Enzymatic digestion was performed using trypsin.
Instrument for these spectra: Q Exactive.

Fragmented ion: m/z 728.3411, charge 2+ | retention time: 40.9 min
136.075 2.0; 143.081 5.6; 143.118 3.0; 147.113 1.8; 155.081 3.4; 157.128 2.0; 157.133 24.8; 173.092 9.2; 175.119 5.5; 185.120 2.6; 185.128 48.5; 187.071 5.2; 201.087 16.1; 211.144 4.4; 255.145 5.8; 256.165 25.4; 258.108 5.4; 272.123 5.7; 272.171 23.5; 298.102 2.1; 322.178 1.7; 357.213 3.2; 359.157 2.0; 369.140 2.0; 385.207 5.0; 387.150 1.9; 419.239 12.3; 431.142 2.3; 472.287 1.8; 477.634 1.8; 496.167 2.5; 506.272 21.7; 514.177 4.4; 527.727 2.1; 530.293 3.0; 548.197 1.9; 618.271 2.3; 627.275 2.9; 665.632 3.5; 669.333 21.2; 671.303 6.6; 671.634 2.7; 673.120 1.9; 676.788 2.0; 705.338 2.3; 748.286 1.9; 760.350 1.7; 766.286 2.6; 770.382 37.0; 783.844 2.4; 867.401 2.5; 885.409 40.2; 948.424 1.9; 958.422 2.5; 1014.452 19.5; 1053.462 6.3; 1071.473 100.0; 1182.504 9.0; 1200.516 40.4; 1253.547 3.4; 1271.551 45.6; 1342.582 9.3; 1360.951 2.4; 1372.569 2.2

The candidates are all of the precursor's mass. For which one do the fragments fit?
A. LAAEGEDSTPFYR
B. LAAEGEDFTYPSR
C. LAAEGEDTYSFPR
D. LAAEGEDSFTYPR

The answer is C, LAAEGEDTYSFPR. The matched b and y ions number 11 for A, 11 for B, 15 for C and 12 for D.

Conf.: almost certain, 99%
Peak identities:
m/z 175.119: y1
m/z 272.171: y2
m/z 419.239: y3
m/z 506.272: y4
m/z 669.333: y5
m/z 770.382: y6
m/z 885.409: y7
m/z 1014.452: y8
m/z 1071.473: y9
m/z 1200.516: y10
m/z 1271.551: y11
m/z 1342.582: y12
m/z 185.128: b2
m/z 256.165: b3
m/z 385.207: b4
m/z 255.145: y2-NH3
m/z 867.401: y7-H2O
m/z 1053.462: y9-H2O
m/z 527.727: y9-NH3^2+
m/z 1182.504: y10-H2O
m/z 1253.547: y11-H2O
m/z 627.275: y11-H2O^2+
m/z 157.133: a2
m/z 357.213: a4
m/z 143.081: int. AA
m/z 173.092: int. AE-CO
m/z 187.071: int. EG
m/z 201.087: int. AE
m/z 258.108: int. AEG
m/z 272.123: int. AAE
m/z 387.150: int. AEGE
m/z 431.142: int. EGED
m/z 136.075: Imm-Y